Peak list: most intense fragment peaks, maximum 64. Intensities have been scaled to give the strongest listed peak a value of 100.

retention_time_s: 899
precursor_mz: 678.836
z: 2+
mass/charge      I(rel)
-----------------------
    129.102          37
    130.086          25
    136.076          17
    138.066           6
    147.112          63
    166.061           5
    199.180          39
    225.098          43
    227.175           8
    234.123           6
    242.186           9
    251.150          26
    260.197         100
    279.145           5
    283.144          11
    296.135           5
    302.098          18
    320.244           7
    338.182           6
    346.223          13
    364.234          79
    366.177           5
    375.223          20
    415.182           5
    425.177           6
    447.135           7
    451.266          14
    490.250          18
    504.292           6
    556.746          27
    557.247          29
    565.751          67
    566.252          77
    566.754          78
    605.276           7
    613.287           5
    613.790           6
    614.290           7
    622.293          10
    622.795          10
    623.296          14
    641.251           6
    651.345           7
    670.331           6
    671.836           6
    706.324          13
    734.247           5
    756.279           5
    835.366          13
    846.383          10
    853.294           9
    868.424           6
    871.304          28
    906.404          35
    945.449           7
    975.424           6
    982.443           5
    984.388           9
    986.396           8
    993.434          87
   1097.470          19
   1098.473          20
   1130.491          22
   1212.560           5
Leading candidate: ILHSAETDDDLK
Probability: 0.99
Other candidates: none
Modifications: none
Elemental formula: C57H93N15O23
Calculated mass: 1355.6569 Da
Intensity explained: 85%
Bonds covered: 11 of 11
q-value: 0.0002
Protein: Glutamate synthase [NADPH] large chain (gltB, P09831)
Residues whose order the peaks leave open: none
Assignments:
147.112,y1
260.197,y2
375.223,y3
490.250,y4
605.276,y5
706.324,y6
835.366,y7
906.404,y8
993.434,y9
1130.491,y10
565.751,y10^2
622.293,y11^2
227.175,b2
364.234,b3
451.266,b4
651.345,b6
982.443,b9
1097.470,b10
129.102,y1-18
130.086,y1-17
242.186,y2-18
975.424,y9-18
556.746,y10-18^2
613.287,y11-18^2
346.223,b3-18
504.292,b5-18
199.180,a2
225.098,internal HS
251.150,internal LH
296.135,internal HSA
338.182,internal LHS
425.177,internal HSAE
447.135,internal TDDD
557.247,y10-18^2 iso1
566.252,y10^2 iso1
566.754,y10^2 iso2
613.790,y11-18^2 iso1
614.290,y11-18^2 iso2
622.795,y11^2 iso1
623.296,y11^2 iso2
1098.473,b10 iso1

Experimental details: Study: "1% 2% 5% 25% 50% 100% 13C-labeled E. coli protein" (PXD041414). The sample under study is from Escherichia coli. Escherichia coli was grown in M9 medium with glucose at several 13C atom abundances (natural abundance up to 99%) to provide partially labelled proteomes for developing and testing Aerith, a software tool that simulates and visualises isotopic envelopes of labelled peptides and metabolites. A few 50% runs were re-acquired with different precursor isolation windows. Recorded for this sample: material: cells; medium: M9 minimal medium with glucose; extract: TCA-acetone protein extract, FASP tryptic digest; treatment: 13C-glucose labelling; dose: 5% 13C atom abundance. The peptides come from proteins digested with trypsin. Peptides were fragmented with HCD and the spectra were recorded on Orbitrap Fusion.